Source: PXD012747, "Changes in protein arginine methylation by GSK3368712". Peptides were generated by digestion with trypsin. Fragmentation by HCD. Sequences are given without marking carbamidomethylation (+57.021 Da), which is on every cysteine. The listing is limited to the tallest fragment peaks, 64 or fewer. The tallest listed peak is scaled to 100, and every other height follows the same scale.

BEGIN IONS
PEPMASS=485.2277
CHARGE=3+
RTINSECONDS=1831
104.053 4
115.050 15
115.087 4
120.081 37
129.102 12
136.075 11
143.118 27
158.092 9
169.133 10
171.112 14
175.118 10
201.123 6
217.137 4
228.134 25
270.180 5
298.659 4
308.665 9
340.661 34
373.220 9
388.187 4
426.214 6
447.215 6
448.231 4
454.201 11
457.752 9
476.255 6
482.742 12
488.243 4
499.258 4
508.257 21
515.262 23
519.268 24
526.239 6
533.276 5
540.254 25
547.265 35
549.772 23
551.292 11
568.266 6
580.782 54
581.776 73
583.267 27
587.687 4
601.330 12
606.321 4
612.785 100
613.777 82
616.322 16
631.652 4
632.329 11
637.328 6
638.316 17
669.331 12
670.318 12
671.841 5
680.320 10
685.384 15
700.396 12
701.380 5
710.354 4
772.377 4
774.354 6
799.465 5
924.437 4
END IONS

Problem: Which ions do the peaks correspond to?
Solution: [(104.053, "imm. M"), (115.050, "b2+"), (120.081, "imm. F"), (158.092, "y1-NH3+"), (175.118, "y1+"), (228.134, "b3+"), (308.665, "y6-CH4SO++"), (340.661, "y6++"), (447.215, "y12+++"), (482.742, "y9++"), (508.257, "y10-CH4SO++"), (519.268, "y5-CH4SO+"), (526.239, "y4+"), (540.254, "y10++"), (581.776, "y11-CH4SO++"), (583.267, "y5+"), (613.777, "y11++"), (616.322, "y6-CH4SO+"), (638.316, "y12-CH4SO++"), (670.318, "y12++"), (680.320, "y6+"), (710.354, "b8-CH4SO+"), (774.354, "b8+")]

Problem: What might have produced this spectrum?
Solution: GGLM[Oxidation]DR[Methyl]GGPGGM[Oxidation]FR
Match confidence: high